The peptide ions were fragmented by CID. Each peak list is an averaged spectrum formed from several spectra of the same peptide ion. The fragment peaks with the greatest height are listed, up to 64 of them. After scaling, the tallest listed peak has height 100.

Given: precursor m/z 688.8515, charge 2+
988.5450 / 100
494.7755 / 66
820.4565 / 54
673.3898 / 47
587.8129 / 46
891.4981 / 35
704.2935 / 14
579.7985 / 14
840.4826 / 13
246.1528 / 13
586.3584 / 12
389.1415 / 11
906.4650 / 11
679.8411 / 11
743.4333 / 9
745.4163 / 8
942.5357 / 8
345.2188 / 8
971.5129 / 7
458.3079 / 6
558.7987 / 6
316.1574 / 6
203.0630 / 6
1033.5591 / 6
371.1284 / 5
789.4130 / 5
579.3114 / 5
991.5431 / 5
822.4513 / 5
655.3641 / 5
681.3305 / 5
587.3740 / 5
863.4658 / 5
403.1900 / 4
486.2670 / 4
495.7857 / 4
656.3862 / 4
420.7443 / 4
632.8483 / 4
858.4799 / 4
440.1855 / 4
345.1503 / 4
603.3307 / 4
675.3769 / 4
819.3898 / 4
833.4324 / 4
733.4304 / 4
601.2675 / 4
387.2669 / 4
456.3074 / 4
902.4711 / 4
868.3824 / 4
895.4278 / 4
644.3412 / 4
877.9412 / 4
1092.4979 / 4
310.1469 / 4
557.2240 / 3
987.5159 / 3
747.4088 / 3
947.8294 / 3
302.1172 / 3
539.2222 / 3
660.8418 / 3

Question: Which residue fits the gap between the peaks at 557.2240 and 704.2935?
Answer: For a gap of 147.0695, the match is phenylalanine (F), with residue mass 147.0684.

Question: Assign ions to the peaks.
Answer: 203.06 (b(2)), 246.15 (y(2)), 316.16 (int PAF), 345.22 (y(3)), 371.13 (b(3)-H2O), 389.14 (b(3)), 403.19 (int PAFS), 486.27 (y(9)-NH3^2+), 494.78 (y(9)^2+), 539.22 (b(5)-H2O), 557.22 (b(5)), 586.36 (y(5)), 587.81 (y(10)^2+), 673.39 (y(6)), 679.84 (parent-H2O^2+), 704.29 (b(6)), 820.46 (y(7)), 891.50 (y(8)), 971.51 (y(9)-NH3), 988.55 (y(9))

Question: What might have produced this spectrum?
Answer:
1. SDWPAFSQLVAR [0.99]

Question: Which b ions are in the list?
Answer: b2, b3, b5 and b6.

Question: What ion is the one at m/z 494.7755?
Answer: What appears at m/z 494.7755 is y(9)^2+, namely the last 9 residues (PAFSQLVAR), charge 2+.